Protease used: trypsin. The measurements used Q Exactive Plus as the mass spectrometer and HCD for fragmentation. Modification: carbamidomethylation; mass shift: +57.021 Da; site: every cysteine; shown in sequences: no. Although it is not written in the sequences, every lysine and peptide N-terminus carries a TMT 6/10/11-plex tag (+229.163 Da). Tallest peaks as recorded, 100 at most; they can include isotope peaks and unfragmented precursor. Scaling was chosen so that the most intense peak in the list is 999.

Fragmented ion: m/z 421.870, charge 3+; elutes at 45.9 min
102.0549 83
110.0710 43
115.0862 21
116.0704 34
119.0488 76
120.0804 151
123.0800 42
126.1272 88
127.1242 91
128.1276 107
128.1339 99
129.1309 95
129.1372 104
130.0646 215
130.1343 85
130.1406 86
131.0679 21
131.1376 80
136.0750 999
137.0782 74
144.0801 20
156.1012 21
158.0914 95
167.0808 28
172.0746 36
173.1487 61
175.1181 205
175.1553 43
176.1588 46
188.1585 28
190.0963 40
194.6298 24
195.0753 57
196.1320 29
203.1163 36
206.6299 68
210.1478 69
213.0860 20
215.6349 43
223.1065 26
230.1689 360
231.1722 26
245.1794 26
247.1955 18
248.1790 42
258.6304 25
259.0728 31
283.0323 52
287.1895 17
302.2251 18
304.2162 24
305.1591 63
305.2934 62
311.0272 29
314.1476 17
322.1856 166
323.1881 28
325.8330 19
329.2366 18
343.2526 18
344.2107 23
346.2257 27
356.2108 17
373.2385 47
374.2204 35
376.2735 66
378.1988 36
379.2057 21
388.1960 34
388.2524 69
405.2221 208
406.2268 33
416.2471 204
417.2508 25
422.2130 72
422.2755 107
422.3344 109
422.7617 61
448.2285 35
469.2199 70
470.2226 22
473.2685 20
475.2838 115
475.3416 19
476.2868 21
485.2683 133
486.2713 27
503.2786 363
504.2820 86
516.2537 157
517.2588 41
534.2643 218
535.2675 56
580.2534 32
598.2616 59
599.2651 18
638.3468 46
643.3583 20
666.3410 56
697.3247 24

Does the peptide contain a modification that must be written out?
Yes. On the peptide: oxidation on M5.

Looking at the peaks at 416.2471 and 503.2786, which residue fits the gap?
Subtraction gives 87.0315, which matches the residue mass of serine (S) (87.0320).

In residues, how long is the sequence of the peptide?
Number of residues: 7.

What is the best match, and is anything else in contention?
WSYEM(+15.99)FR 99%

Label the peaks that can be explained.
175.12: y1
322.19: y2
469.22: y3
598.26: y4
416.25: b1
503.28: b2
666.34: b3
158.09: y1-NH3
305.16: y2-NH3
405.22: y3-CH4SO
534.26: y4-CH4SO
580.25: y4-H2O
697.32: y5-CH4SO
485.27: b2-H2O
388.25: a1
475.28: a2
638.35: a3
102.05: E immonium
120.08: F immonium
136.08: Y immonium
230.17: whole tag
126.13: tag reporter
127.12: tag reporter
128.13: tag reporter
128.13: tag reporter
129.13: tag reporter
129.14: tag reporter
130.13: tag reporter
130.14: tag reporter
131.14: tag reporter
137.08: Y immonium M+1
231.17: whole tag M+1
323.19: y2 M+1
406.23: y3-CH4SO M+1
417.25: b1 M+1
470.22: y3 M+1
476.29: a2 M+1
486.27: b2-H2O M+1
504.28: b2 M+1
535.27: y4-CH4SO M+1
599.27: y4 M+1

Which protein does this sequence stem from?
Acetyl-CoA carboxylase 1 (Acaca, Q5SWU9), residues 139 to 145.